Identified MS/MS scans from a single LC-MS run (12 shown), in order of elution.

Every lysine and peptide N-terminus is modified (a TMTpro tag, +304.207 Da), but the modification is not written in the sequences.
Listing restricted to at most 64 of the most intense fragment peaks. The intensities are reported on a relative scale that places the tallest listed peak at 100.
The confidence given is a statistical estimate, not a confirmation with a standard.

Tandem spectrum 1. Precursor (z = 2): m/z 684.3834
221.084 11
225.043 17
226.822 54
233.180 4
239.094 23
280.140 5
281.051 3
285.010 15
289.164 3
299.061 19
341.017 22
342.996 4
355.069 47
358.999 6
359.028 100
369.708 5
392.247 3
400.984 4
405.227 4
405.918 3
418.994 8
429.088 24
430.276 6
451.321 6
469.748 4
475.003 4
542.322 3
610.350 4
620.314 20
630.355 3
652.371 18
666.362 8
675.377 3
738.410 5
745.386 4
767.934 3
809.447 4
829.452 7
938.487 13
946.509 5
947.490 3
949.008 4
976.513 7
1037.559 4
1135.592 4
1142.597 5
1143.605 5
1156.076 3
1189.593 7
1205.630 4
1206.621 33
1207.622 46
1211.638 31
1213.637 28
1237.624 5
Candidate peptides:
1. SFAQAEVVGR (very likely)
Modifications: only the fixed ones | Theoretical neutral mass: 1366.7530 Da | Intensity explained: 9% | Cleavages seen: 7 of 9 | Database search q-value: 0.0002 | Organism: Bdellovibrio bacteriovorus
Explained peaks: b6 (938.487) | y9 (976.513) | y8 (829.452) | y4 (430.276) | b4 (738.410) | b3 (610.350) | b7 (1037.559) | b5 (809.447) | p-H2O 2+ (675.377) | y6 (630.355) | b1 (392.247)

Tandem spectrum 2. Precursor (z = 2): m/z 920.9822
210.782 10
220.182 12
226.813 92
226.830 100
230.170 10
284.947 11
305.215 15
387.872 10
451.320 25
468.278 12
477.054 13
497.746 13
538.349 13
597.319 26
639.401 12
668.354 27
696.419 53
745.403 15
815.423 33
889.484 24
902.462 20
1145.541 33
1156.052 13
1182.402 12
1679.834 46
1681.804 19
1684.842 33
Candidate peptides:
1. YEAFSQDGTSK (near certain)
Modifications: only the fixed ones | Theoretical neutral mass: 1839.9500 Da | Intensity explained: 38% | Cleavages seen: 9 of 10 | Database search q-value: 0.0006 | Organism: Bdellovibrio bacteriovorus
Explained peaks: y4 (696.419) | b4 (815.423) | b7 (1145.541) | b3 (668.354) | b2 (597.319) | y1 (451.320) | b5 (902.462) | cleaved tag (305.215) | y2 (538.349) | b1 (468.278) | y3 (639.401)

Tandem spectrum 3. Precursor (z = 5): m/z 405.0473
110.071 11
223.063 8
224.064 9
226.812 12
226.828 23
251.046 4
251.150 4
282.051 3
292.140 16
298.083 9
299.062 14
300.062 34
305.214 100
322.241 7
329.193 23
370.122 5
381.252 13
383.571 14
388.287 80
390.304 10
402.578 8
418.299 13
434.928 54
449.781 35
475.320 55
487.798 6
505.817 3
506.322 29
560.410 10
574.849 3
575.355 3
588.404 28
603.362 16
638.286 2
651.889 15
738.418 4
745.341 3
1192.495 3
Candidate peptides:
1. IGIMPGHIHKPGR (near certain)
Modifications: only the fixed ones | Theoretical neutral mass: 2020.2014 Da | Intensity explained: 67% | Cleavages seen: 10 of 12 | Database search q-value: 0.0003 | Organism: Bdellovibrio bacteriovorus
Explained peaks: cleaved tag (305.214) | b2 (475.320) | y9 3+ (434.928) | y5 2+ (449.781) | y6 2+ (506.322) | b3 (588.404) | y3 (329.193) | internal PGH (292.140) | y8 2+ (603.362) | y9 2+ (651.889) | y7 3+ (383.571) | b1 (418.299) | y4 2+ (381.252) | immonium H (110.071) | a1 (390.304) | a3 (560.410) | y8 3+ (402.578) | internal HI (251.150) | y7 2+ M+1 (575.355) | y7 2+ (574.849)

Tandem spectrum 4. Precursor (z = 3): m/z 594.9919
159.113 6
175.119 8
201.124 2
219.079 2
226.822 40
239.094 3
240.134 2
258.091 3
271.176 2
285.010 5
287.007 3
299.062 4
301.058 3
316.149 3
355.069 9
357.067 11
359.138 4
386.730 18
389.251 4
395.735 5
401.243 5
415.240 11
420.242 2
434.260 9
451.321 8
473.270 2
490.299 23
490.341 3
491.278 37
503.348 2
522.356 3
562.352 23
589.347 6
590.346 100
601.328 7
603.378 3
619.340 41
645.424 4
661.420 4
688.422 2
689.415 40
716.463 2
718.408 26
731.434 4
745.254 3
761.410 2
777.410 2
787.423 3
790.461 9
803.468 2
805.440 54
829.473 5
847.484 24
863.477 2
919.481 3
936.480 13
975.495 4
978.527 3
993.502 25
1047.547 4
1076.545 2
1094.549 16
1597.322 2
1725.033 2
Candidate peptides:
1. EGVVTGMSVETTLR (near certain)
Modifications: only the fixed ones | Theoretical neutral mass: 1781.9518 Da | Intensity explained: 73% | Cleavages seen: 12 of 13 | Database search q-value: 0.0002 | Organism: Bdellovibrio bacteriovorus
Explained peaks: b3 (590.346) | y7 (805.440) | y5 (619.340) | b4 (689.415) | b2 (491.278) | y6 (718.408) | y9 (993.502) | b6 (847.484) | a3 (562.352) | y4 (490.299) | y10 (1094.549) | y8 (936.480) | b5 (790.461) | b1 (434.260) | y1 (175.119) | y5-H2O (601.328) | b6-H2O (829.473) | b8-H2O (1047.547) | a4 (661.420) | y9-H2O (975.495) | y3 (389.251) | b7 (978.527) | y7-H2O (787.423) | internal SVE (316.149) | y10-H2O (1076.545) | y2-NH3 (271.176) | internal VT (201.124) | internal MS (219.079) | b2-H2O (473.270)

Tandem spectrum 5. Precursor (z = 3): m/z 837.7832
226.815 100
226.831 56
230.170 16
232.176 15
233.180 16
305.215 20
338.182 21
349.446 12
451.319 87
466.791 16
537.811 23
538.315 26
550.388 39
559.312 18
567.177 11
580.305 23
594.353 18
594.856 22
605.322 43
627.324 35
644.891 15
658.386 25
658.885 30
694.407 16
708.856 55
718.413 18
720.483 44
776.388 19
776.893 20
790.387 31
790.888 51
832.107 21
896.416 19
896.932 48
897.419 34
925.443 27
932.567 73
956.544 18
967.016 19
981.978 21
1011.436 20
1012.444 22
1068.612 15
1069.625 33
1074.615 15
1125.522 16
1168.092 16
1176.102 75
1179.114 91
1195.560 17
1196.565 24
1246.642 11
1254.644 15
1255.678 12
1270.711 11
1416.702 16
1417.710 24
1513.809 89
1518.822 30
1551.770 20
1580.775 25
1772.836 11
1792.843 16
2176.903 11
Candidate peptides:
1. NADRISYEYYPDGLVK (very likely)
Modifications: only the fixed ones | Theoretical neutral mass: 2510.3302 Da | Intensity explained: 31% | Cleavages seen: 7 of 15 | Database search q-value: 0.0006 | Organism: Bdellovibrio bacteriovorus
Explained peaks: y1 (451.319) | y6 (932.567) | b9 2+ (708.856) | b10 2+ M+1 (790.888) | y4 (720.483) | b3 (605.322) | y2 (550.388) | b8 2+ (627.324) | b10 2+ (790.387) | b9 M+1 (1417.710) | p-NH3 3+ (832.107) | cleaved tag (305.215) | b12 2+ (896.416) | b9 (1416.702) | y6 2+ (466.791)

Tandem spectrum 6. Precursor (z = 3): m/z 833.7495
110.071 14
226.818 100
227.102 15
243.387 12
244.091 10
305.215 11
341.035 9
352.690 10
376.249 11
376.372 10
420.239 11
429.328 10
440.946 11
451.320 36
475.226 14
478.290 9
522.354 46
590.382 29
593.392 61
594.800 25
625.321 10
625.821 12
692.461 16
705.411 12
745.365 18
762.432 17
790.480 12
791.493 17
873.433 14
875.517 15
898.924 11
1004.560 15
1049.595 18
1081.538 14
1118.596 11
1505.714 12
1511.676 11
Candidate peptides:
1. DFHINEAGMVAHAVLDENGR (very likely)
Modifications: only the fixed ones | Theoretical neutral mass: 2498.2297 Da | Intensity explained: 19% | Cleavages seen: 7 of 19 | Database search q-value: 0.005 | Organism: Bdellovibrio bacteriovorus
Explained peaks: b8 2+ (594.800) | b11 2+ (745.365) | y8 (873.433) | y4 (475.226) | y10 (1081.538) | immonium H (110.071) | cleaved tag (305.215) | b1 (420.239) | b3 2+ (352.690)
Apparently also in the isolation window: ATIDGLENMNSPEMVAAK, charge 3, m/z 833.77; its peaks: y1 (451.320) | y2 (522.354) | b3 (590.382) | y3 (593.392) | y4 (692.461) | b4 (705.411) | b5 (762.432) | b6 (875.517) | b7 (1004.560) | y7 (1049.595) | b8 (1118.596)

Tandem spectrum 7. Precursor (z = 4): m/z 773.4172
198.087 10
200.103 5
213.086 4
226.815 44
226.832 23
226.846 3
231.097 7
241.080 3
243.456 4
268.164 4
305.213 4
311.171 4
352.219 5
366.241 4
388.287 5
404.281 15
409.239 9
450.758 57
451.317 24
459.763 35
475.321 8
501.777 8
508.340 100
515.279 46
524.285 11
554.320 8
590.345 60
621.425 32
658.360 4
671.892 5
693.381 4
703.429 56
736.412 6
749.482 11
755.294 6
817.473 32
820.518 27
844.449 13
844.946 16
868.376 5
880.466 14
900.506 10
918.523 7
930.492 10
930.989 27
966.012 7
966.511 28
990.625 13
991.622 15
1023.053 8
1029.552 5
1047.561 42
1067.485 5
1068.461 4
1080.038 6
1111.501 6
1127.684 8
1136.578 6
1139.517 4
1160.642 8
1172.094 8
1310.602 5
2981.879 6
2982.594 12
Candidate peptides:
1. VADLNTEIATASEEQSHGIAQIGK (near certain)
Modifications: only the fixed ones | Theoretical neutral mass: 3089.6490 Da | Intensity explained: 56% | Cleavages seen: 19 of 23 | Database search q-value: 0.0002 | Organism: Bdellovibrio bacteriovorus
Explained peaks: y2 (508.340) | b3 (590.345) | b4 (703.429) | b7 (1047.561) | b5 (817.473) | y3 (621.425) | y5 (820.518) | y1 (451.317) | y13 2+ M+1 (844.946) | b1 (404.281) | y7 M+1 (991.622) | y7 (990.625) | y13 2+ (844.449) | y4 (749.482) | y15 2+ (930.492) | b6-H2O (900.506) | b2 (475.321) | y8 (1127.684) | b8 (1160.642) | b6 (918.523) | y16 2+ (966.012) | internal TE (231.097) | y11 2+ (736.412) | b7-H2O (1029.552) | internal AQ (200.103) | y10 2+ (671.892) | internal TE-H2O (213.086) | cleaved tag (305.213)

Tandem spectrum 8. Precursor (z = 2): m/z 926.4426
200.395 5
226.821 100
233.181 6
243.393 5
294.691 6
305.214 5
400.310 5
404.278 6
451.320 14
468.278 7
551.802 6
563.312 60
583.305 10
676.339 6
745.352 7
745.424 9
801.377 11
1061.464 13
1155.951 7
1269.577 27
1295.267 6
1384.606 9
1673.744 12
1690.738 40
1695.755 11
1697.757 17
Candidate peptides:
1. YDMSMEIDSLTSR (very likely)
Modifications: only the fixed ones | Theoretical neutral mass: 1850.8715 Da | Intensity explained: 35% | Cleavages seen: 5 of 12 | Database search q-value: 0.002 | Organism: Bdellovibrio bacteriovorus
Explained peaks: y5 (563.312) | y11 (1269.577) | b6 (1061.464) | b4 (801.377) | b2 (583.305) | y12 (1384.606) | b1 (468.278) | cleaved tag (305.214)

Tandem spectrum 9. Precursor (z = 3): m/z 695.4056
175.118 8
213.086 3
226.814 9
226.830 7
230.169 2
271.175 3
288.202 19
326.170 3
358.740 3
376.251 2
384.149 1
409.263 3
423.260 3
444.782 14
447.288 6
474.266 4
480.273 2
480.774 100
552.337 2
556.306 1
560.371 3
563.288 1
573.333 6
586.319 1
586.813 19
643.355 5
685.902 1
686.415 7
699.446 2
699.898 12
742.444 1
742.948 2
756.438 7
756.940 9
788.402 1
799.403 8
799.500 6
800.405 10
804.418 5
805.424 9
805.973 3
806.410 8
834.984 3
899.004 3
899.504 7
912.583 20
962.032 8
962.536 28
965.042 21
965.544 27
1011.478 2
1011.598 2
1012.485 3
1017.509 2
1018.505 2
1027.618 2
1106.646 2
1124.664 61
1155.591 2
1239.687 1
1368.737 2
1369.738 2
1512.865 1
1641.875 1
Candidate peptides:
1. AALREDPDILLVGELR (near certain)
Modifications: only the fixed ones | Theoretical neutral mass: 2083.1962 Da | Intensity explained: 63% | Cleavages seen: 14 of 15 | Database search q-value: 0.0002 | Organism: Bdellovibrio bacteriovorus
Explained peaks: b6 2+ (480.774) | y10 (1124.664) | y8 (912.583) | b8 2+ (586.813) | y2 (288.202) | b10 2+ (699.898) | b11 2+ M+1 (756.940) | y1 (175.118) | y6 (686.415) | b11 2+ (756.438) | y5 (573.333) | y7 (799.500) | b2 (447.288) | b9 2+ (643.355) | y4 (474.266) | b14 2+ (899.004) | internal DP (213.086) | b3 (560.371) | internal PDI (326.170) | b5 2+ (423.260) | b12 2+ (805.973) | b4 2+ (358.740) | y2-NH3 (271.175) | b4-NH3 (699.446) | b1 (376.251) | y12 M+1 (1369.738) | y12 (1368.737) | y9 (1027.618) | b8-NH3 (1155.591) | y10-H2O (1106.646) | internal PDILL (552.337) | y5-NH3 (556.306) | y11 (1239.687)

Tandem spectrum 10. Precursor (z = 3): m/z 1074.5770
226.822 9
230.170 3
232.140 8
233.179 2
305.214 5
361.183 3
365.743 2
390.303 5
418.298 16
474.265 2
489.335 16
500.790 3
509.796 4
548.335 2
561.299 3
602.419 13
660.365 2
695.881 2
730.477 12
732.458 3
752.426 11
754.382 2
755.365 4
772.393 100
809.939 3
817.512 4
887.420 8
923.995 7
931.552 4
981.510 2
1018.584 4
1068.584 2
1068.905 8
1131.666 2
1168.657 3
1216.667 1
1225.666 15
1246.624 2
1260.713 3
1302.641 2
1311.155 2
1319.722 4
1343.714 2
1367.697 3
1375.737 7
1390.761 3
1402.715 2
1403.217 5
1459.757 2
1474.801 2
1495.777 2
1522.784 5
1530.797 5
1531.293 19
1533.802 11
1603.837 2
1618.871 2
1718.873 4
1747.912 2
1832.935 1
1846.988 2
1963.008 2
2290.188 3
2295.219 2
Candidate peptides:
1. LALQSNSLEDVEDLAKDPNSIEGR (near certain)
Modifications: only the fixed ones | Theoretical neutral mass: 3220.7072 Da | Intensity explained: 78% | Cleavages seen: 21 of 23 | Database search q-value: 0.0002 | Organism: Bdellovibrio bacteriovorus
Explained peaks: y7 (772.393) | b1 (418.298) | b2 (489.335) | b17 2+ (1225.666) | b3 (602.419) | b4 (730.477) | y11 2+ (752.426) | y8 (887.420) | p-NH3 3+ (1068.905) | y2 (232.140) | b10 (1375.737) | y14 2+ (923.995) | y23 2+ M+1 (1403.217) | cleaved tag (305.214) | a1 (390.303) | b7 (1018.584) | b5 (817.512) | b6 (931.552) | b13 (1718.873) | y9 (1319.722) | y7-NH3 (755.365) | y3 (361.183) | y12 2+ (809.939) | b9 (1260.713) | internal DLAK (732.458) | y10 (1390.761) | y5 (561.299) | y9 2+ (660.365) | y13 (1747.912) | y12 (1618.871) | y20 2+ (1246.624) | y23 2+ (1402.715) | y15 2+ (981.510) | y7-H2O (754.382) | y14 (1846.988) | b8 (1131.666) | y10 2+ (695.881) | b11 (1474.801) | internal KD (548.335) | y4 (474.265) | b12 (1603.837) | b17-H2O 2+ (1216.667)

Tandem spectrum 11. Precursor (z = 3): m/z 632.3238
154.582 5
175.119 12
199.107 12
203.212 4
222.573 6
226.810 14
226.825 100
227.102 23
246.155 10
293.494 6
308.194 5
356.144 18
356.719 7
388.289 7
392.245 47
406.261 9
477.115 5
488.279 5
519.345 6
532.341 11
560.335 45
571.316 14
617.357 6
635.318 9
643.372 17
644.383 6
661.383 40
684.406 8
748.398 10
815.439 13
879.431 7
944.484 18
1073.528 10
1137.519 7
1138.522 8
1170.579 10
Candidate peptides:
1. SPATPEEMLM(ox)EIAR (near certain)
Modifications: oxidation on M10 | Theoretical neutral mass: 1893.9501 Da | Intensity explained: 65% | Cleavages seen: 10 of 13 | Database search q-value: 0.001 | Organism: Bdellovibrio bacteriovorus
Explained peaks: b1 (392.245) | b3 (560.335) | b4 (661.383) | internal PE (227.102) | y8-CH4SO (944.484) | internal PEE (356.144) | b4-H2O (643.372) | y5-CH4SO (571.316) | y7-CH4SO (815.439) | internal TP (199.107) | y1 (175.119) | a3 (532.341) | y9-CH4SO (1073.528) | y2 (246.155) | y6 (748.398) | y10-CH4SO (1170.579) | y5 (635.318) | y6-CH4SO (684.406) | y9 M+1 (1138.522) | y9 (1137.519) | y7 (879.431) | y4 (488.279)

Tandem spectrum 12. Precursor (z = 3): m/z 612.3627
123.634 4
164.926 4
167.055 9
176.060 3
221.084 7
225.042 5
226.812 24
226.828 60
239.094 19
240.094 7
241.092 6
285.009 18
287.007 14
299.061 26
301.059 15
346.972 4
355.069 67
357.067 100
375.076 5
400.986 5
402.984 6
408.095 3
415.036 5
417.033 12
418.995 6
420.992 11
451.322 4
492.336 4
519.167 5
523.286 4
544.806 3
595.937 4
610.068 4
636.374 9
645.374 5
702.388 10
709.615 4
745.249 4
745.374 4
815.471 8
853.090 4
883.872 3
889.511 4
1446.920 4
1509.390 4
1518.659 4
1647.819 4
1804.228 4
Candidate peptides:
1. AM(ox)LLGTLLGAGSALAR (very likely)
Modifications: oxidation on M2 | Theoretical neutral mass: 1834.0671 Da | Intensity explained: 7% | Cleavages seen: 5 of 15 | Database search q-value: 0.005 | Organism: Bdellovibrio bacteriovorus
Explained peaks: y8 (702.388) | b3 (636.374) | y9 (815.471) | y7 (645.374) | b6-H2O (889.511) | b2 (523.286)

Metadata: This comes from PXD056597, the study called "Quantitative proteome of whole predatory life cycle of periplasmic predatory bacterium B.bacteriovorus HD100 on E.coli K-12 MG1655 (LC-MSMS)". The biological source of the sample is Bdellovibrio bacteriovorus HD100. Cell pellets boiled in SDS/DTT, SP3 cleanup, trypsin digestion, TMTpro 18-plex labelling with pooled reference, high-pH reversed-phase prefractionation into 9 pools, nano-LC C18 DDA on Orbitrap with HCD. Sample conditions: strain: HD100 and K-12 MG1655; material: cell pellet; genotype: wild type; medium: Ca/HEPES buffer. Digestion was done with trypsin. Measured on Orbitrap Fusion Lumos.